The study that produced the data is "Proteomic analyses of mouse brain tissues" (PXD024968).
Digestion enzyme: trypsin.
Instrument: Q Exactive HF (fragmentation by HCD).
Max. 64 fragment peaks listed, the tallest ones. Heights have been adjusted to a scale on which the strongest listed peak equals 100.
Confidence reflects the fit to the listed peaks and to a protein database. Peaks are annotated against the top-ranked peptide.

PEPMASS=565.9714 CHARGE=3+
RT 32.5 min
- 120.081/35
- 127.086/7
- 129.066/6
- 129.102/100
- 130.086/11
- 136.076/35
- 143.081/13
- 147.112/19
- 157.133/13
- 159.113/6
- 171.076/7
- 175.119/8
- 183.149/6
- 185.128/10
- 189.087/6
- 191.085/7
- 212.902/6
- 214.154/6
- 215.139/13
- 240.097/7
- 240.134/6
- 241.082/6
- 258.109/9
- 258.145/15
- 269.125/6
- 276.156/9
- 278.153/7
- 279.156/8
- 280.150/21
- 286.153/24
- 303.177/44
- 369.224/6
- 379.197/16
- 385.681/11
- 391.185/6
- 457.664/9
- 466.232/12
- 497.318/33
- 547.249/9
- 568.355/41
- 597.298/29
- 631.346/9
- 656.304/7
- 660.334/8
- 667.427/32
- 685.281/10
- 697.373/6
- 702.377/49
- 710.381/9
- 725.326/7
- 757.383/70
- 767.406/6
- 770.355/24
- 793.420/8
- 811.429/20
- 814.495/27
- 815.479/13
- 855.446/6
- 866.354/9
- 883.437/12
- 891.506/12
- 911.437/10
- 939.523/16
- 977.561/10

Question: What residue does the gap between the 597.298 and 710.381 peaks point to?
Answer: Subtraction gives 113.083, which matches the residue mass of leucine or isoleucine (L/I) (113.084).

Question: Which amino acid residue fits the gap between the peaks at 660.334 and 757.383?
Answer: Gap: 97.049 | Match: proline (P) | Residue mass: 97.053

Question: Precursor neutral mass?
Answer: 1694.892 Da, where the mass equals 3 times (m/z − 1.00728).

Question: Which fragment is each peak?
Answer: y6+ (757.383), y2+ (303.177), b5+ (597.298), b2+ (286.153), b7+ (811.429), b8+ (939.523), y6++ (379.197), b6+ (710.381), y4+ (547.249), b11-NH3++ (631.346), y5+ (660.334), b7-H2O+ (793.420), y1+ (175.119), b2-NH3+ (269.125), b12++ (697.373)

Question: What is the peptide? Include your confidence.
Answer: ERPVDITKPLEDQR
Conf.: near certain
Alternatives: -

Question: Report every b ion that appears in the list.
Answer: b2, b5, b6, b7, b8 and b12.